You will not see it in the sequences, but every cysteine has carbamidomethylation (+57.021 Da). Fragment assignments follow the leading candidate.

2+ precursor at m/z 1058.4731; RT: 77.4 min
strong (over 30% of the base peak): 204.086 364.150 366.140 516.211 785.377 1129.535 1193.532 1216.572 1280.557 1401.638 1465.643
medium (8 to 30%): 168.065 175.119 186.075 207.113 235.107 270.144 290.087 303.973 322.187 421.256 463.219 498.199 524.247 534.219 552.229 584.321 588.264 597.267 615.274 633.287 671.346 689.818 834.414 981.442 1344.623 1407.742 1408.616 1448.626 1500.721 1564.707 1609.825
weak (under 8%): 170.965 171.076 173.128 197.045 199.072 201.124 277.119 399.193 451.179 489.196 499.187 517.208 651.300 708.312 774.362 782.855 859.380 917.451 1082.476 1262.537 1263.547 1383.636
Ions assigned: y1 = 175.119, y2 = 322.187, y3 = 421.256, y4 = 584.321, y5 = 671.346, y6 = 834.414, y7 = 981.442, y9 = 1193.532, y9^2 = 597.267, y10 = 1280.557, y11 = 1408.616, y12 = 1465.643, y13 = 1564.707, y13^2 = 782.855, b2 = 235.107, b3 = 364.150, b4 = 451.179, b5 = 552.229, b6 = 651.300, b7 = 708.312, y7-CH4SO = 917.451, y9-CH4SO = 1129.535, y9-H2O^2 = 588.264, y10-H2O = 1262.537, y10-NH3 = 1263.547, y11-CH4SO = 1344.623, y12-CH4SO = 1401.638, y12-NH3 = 1448.626, b5-H2O = 534.219, b6-H2O = 633.287, a2 = 207.113, int. TV-CO = 173.128, int. TV = 201.124, int. FE = 277.119
Peptide: SFESTVGQSPDM[Oxidation]YSYVFR (near certain, 99%)
Mods: oxidation on M12
Elemental formula: C94H134N22O32S
Error: +2.9 ppm
Share of listed intensity explained: 61%
Bond coverage: 15 of 17
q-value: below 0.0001
Protein match: Cation-dependent mannose-6-phosphate receptor (M6PR, P11456)
Protein's organism: Bos taurus
Neutral mass: 2114.932 Da
Residues the ladder does not order: S1-F2, P10-D11

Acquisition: The sample was taken from Bos taurus. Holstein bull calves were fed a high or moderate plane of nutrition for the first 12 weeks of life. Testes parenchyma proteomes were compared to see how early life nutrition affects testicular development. The sample: material: testes parenchyma. Protease: trypsin. Tandem mass spectra were obtained on Q Exactive by means of HCD fragmentation.